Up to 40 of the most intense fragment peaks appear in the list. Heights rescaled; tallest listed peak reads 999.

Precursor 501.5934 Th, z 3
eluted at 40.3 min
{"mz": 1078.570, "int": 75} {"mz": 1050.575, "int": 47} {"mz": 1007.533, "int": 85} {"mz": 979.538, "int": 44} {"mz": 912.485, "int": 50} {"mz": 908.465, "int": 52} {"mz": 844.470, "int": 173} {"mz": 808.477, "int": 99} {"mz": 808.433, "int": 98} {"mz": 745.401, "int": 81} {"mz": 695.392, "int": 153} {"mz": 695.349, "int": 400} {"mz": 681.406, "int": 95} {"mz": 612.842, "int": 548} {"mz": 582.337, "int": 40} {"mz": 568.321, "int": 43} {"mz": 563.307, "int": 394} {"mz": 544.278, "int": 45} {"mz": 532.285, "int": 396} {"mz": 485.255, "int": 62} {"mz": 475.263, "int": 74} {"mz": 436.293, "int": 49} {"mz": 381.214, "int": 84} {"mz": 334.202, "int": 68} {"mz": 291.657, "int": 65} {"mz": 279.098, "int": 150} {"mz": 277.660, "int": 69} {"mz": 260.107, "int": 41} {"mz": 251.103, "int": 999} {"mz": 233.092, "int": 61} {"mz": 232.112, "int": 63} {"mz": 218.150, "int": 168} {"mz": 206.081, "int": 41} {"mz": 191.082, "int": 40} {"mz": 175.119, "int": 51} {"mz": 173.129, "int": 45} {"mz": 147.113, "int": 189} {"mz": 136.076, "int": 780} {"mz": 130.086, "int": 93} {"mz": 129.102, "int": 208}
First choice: DYVGRPSALYYAK
Estimated confidence: 99%
Chemical formula: C70H103N17O20
Calculated monoisotopic mass: 1501.7565 Da
Explained intensity: 59%
Bond coverage: 7 of 12
Protein's organism: Sulfurospirillum multivorans
Order not fixed by the main ion series: D1-Y2, G4-R5, P6-L9
Annotation:
- 147.113: y1
- 218.150: y2
- 381.214: y3
- 544.278: y4
- 912.485: y8
- 563.307: y10(2+)
- 612.842: y11(2+)
- 279.098: b2
- 129.102: y1-H2O
- 130.086: y1-NH3
- 1050.575: y9-H2O
- 251.103: a2
- 136.076: imm Y
Likely interfering peptide: C(+57.02)VKPPLLYGNVSR, 3+, precursor 501.61. Ions: y1 175.119, b2 260.107, y4 475.263, b4 485.255, y5 532.285, y6 695.349, b6 695.392, y7 808.433, b7 808.477

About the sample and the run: Organisms in this study: Sulfurospirillum multivorans and Sulfurospirillum cavolei NBRC 109482. Recorded for this sample: material: cells; extract: crude extract, short SDS gel cleanup. Digestion protease: trypsin. These are HCD spectra acquired on Orbitrap Fusion.